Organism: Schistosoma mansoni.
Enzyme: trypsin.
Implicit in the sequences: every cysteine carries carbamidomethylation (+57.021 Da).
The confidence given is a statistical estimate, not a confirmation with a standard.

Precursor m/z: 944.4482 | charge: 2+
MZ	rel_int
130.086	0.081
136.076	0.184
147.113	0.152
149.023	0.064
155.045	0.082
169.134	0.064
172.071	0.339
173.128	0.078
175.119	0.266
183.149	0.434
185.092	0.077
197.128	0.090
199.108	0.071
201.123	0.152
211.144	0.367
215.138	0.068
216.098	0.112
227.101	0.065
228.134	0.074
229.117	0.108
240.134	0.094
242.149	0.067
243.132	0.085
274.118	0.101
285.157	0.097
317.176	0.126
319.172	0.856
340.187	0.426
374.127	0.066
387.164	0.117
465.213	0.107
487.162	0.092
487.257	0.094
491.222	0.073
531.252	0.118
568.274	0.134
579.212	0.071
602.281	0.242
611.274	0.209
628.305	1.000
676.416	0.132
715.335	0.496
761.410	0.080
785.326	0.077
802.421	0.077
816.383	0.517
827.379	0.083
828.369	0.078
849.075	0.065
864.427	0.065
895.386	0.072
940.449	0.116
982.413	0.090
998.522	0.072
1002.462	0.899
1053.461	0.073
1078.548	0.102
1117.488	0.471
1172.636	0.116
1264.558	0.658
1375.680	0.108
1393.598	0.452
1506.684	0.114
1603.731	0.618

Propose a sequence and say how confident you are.
GNLPLEFDWTSPPDGSR (99%)

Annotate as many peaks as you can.
m/z 175.12: y1
m/z 319.17: y3
m/z 531.25: y5
m/z 628.31: y6
m/z 715.34: y7
m/z 816.38: y8
m/z 1002.46: y9
m/z 1117.49: y10
m/z 1264.56: y11
m/z 1393.60: y12
m/z 1506.68: y13
m/z 1603.73: y14
m/z 172.07: b2
m/z 285.16: b3
m/z 611.27: y6-NH3
m/z 155.05: b2-NH3
m/z 183.15: internal LP-CO
m/z 185.09: internal SP
m/z 211.14: internal LP
m/z 215.14: internal LE-CO
m/z 228.13: internal NL
m/z 243.13: internal LE
m/z 340.19: internal PLE
m/z 487.26: internal PLEF
m/z 602.28: internal PLEFD

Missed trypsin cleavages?
None were missed.

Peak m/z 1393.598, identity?
The peak at m/z 1393.598 belongs to y12, i.e. the last 12 residues (EFDWTSPPDGSR), charge 1+.

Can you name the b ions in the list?
b2 and b3.